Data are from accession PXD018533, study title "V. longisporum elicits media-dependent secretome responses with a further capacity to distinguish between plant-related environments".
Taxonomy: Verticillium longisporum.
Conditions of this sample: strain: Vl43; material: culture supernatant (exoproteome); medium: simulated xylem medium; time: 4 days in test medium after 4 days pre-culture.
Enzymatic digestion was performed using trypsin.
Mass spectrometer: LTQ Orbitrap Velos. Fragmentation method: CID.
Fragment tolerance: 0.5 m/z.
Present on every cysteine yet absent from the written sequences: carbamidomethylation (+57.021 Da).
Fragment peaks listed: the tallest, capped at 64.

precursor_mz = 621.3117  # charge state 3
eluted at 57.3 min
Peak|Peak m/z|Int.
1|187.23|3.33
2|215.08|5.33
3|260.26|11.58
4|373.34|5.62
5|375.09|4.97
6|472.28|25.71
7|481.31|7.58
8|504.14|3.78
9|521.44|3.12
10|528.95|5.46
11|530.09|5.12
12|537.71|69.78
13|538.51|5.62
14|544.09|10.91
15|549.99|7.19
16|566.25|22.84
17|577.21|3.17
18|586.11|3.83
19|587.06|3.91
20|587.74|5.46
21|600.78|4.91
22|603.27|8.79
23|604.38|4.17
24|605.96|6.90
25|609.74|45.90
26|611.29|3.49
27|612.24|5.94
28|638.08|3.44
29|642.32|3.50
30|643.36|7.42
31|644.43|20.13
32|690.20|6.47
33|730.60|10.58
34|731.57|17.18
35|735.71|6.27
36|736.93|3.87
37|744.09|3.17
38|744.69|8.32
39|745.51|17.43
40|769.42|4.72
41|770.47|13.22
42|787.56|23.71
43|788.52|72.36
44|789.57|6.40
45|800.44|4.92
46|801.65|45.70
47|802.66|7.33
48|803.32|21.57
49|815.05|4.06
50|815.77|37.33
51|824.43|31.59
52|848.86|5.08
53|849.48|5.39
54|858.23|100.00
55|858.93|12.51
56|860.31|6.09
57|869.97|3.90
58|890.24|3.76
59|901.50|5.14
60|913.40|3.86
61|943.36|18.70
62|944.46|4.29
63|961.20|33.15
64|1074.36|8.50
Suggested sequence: DVCEDAISALGSGN(deam)VLIK
Estimated confidence: fairly confident
Mods: deamidation on N14
Molecular formula: C78H132N20O30S
Mass error: -0.3 ppm
Bond coverage: 14 of 17
Ion assignments: {"858.23": "b17(2+)", "788.52": "y8", "537.71": "b10(2+)", "609.74": "b12(2+)", "801.65": "b16(2+)", "961.20": "b9", "824.43": "y16(2+)", "472.28": "y4", "566.25": "b11(2+)", "803.32": "b7", "644.43": "y6", "943.36": "b9-H2O", "745.51": "b15(2+)", "731.57": "y7", "770.47": "y8-H2O", "260.26": "y2", "1074.36": "b10", "744.69": "y15(2+)", "481.31": "b9(2+)", "690.20": "b6", "789.57": "y8 13C", "373.34": "y3", "215.08": "b2", "901.50": "y9", "375.09": "b3", "944.46": "b9-H2O 13C", "587.06": "y12(2+)", "504.14": "b4", "890.24": "b8"}